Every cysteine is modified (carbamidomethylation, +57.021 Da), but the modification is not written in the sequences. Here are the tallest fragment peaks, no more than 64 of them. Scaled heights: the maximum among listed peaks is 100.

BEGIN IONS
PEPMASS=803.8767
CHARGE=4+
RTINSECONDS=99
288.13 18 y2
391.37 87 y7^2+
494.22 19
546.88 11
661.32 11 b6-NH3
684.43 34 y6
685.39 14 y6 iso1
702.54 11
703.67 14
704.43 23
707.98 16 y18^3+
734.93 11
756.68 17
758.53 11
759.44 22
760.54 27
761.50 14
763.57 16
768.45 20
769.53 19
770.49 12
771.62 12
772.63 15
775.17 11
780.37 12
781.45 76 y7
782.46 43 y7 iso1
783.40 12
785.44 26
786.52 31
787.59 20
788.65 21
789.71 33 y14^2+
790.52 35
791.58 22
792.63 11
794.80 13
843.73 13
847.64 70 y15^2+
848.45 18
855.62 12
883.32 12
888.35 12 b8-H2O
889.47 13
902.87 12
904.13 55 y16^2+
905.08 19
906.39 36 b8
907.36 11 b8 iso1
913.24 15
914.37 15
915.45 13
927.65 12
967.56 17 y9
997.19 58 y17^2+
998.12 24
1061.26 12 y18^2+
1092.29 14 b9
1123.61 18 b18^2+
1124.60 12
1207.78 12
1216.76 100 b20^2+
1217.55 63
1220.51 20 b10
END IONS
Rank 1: FTEENGEVWQWIDPEHTFGEPPIADLR
ID confidence: 0.45
Not ruled out: FTEENGEVWQWIDPEHTFGEPPLADLR - 0.45
Mass alone cannot separate the I and L versions.
Neutral mass: 3211.478 Da

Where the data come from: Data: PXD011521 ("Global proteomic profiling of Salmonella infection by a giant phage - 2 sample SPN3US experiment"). The proteins were cleaved with trypsin. Acquisition instrument: LTQ Orbitrap Velos. Low-resolution MS/MS; allow 0.5 m/z on fragment masses.